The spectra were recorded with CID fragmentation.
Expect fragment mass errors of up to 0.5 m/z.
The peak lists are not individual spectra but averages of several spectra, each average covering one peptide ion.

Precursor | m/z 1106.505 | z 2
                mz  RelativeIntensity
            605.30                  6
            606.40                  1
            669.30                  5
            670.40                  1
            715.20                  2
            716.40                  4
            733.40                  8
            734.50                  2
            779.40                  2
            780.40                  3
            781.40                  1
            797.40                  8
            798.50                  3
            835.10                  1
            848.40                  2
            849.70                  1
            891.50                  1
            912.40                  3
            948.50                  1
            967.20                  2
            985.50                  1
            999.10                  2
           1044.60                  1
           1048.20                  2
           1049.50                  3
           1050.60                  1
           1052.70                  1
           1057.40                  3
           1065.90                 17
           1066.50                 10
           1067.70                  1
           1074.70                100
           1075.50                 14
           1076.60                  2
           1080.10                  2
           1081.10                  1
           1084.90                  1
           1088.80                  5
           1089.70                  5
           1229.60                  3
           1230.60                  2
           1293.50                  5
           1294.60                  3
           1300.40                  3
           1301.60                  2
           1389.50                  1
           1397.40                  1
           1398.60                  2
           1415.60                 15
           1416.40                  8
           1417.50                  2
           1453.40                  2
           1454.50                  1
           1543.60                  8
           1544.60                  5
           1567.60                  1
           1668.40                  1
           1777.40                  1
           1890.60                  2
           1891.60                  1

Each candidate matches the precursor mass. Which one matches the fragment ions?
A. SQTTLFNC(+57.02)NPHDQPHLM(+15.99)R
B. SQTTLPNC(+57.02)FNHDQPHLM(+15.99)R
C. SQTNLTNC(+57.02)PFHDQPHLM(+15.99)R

Answer: C
Match counts for b and y ions: 12 for A, 11 for B and 17 for C.

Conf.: 0.99
Ion assignments: 669.30 y5, 670.40 y5 13C, 780.40 y6-NH3, 781.40 y6-NH3 13C, 797.40 y6, 798.50 y6 13C, 912.40 y7, 999.10 y16++, 1049.50 y8, 1050.60 y8 13C, 1293.50 y10, 1294.60 y10 13C, 1300.40 b11, 1301.60 b11 13C, 1415.60 b12, 1416.40 b12 13C, 1543.60 b13, 1544.60 b13 13C